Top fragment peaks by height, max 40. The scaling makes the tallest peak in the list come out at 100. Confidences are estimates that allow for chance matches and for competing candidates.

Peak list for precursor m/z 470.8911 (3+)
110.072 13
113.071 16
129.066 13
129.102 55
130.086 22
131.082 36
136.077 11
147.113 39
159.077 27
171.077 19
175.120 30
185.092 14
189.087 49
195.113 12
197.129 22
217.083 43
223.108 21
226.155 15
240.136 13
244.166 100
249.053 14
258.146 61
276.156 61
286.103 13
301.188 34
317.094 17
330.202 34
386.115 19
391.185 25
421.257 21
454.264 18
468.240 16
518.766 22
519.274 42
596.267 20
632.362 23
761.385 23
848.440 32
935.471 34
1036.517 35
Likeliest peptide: ASSETSSEIKDEK
Posterior probability: 0.99
Runners-up: none found
Modified residues: none | Formula: C56H95N15O27 | Theoretical neutral mass: 1409.6522 Da | Mass error: -0.5 ppm | Share of listed intensity explained: 56% | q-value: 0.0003 | Source protein: Histone deacetylase HDAC1 (HDAC1, Q94517) | Position in protein: 453-465 | Taxon: Drosophila melanogaster | Order taken from the database: A1-S2, S3-E4, S7-E8
Interpreted peaks:
y1-H2O	129.102
y1-NH3	130.086
a2	131.082
y1	147.113
b2	159.077
internal TS-H2O	171.077
internal TS	189.087
internal SE	217.083
y2-H2O	258.146
y2	276.156
y3	391.185
y8(2+)	468.240
y9(2+)	518.766
y4	519.274
y5	632.362
y7	848.440
y8	935.471
y9	1036.517

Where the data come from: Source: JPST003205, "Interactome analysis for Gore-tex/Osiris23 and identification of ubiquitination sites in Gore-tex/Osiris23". Organism(s): Drosophila melanogaster. The sample: strain: Schneider 2 (S2) cells; material: cultured cells; medium: Sf-900II serum-free medium. Proteolysis was carried out with trypsin.